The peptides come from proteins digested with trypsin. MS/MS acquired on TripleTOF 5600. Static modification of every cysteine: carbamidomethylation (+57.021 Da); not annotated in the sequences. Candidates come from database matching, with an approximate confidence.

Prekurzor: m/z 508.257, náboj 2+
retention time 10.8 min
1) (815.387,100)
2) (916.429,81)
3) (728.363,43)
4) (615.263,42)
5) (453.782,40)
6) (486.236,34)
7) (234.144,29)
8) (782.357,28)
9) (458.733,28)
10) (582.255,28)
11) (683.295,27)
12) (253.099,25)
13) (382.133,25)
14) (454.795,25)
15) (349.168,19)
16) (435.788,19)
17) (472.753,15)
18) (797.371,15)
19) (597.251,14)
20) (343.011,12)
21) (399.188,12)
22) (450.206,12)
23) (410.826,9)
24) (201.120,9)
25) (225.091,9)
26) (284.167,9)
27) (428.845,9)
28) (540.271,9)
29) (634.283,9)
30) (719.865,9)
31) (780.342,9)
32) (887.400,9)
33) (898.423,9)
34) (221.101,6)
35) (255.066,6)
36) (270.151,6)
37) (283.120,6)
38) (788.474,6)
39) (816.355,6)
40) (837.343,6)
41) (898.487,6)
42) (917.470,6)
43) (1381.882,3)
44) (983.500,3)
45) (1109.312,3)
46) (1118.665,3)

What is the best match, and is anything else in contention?
  VTSIEHDSK, 0.99

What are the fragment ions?
b2 (201.120), y2 (234.144), y3 (349.168), internal EHD (382.133), y7-H2O^2 (399.188), y8-NH3^2 (450.206), y4 (486.236), y5-H2O (597.251), y5 (615.263), y6 (728.363), b7 (782.357), y7-H2O (797.371), y7 (815.387), y8-H2O (898.423), y8 (916.429)

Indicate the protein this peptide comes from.
Synaptosomal-associated protein (A0A8C7SPW3), residues 166 to 174 (not unique: other genes encoding it, 3).

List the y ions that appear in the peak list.
y2, y3, y4, y5, y6, y7 and y8.

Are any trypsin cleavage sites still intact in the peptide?
None were missed.